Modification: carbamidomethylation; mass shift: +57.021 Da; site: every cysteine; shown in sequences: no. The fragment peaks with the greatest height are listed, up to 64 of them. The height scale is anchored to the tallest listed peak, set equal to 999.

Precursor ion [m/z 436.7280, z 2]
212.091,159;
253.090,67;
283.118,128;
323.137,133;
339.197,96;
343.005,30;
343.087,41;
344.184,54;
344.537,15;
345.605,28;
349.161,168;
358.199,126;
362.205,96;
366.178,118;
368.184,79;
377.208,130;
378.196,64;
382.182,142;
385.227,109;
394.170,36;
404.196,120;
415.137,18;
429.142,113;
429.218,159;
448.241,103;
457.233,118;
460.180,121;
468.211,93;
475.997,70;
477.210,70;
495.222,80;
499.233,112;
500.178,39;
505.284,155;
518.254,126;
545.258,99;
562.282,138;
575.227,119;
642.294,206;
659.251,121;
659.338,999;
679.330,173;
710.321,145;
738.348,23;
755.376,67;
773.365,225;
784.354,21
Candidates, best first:
1. VNPNATEK	99%
Modifications: none | Share of listed intensity explained: 31% | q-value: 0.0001 | Protein match: DNA ligase (ligA, A5FE87) | Organism: Flavobacterium johnsoniae | Order taken from the database: T6-K8
Assignments: 659.338 -> y6, 773.365 -> y7, 562.282 -> y5, 377.208 -> y3, 448.241 -> y4, 545.258 -> y5-NH3, 755.376 -> y7-H2O

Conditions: The sample was obtained from Flavobacterium johnsoniae. The sample was digested using trypsin. The spectra were recorded on timsTOF Pro.